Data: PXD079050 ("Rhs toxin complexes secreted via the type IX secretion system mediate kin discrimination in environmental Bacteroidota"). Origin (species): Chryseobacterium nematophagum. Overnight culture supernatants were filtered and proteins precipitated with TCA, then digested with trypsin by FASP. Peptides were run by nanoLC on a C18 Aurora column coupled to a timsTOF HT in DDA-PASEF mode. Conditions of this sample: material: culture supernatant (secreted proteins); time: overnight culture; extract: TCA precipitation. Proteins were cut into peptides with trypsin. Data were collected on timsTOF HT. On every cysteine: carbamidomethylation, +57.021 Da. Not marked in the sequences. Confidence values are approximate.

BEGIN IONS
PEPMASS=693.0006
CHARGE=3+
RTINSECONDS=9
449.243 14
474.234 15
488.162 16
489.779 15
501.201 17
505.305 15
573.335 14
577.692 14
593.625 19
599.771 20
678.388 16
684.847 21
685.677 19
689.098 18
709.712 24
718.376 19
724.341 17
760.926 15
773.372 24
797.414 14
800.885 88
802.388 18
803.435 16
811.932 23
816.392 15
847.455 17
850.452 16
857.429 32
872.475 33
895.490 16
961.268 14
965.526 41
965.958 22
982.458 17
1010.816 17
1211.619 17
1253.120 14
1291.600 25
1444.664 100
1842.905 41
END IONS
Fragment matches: y8+ (982.458); y10++ +SE (599.771); y12+ +VF (1444.664); y14++ +GV (800.885); y15++ +I (857.429); y16+ +E (1842.905); b17++ (965.958)
First choice: FSEIGVVFSEDAHYSVYK
Est. probability: 90%
Precursor mass error: -1.9 ppm; Matched intensity: 34%; Bond coverage: 7 of 17; Protein: Aspartate aminotransferase family protein (D1632_01490, A0A3M7LGL5)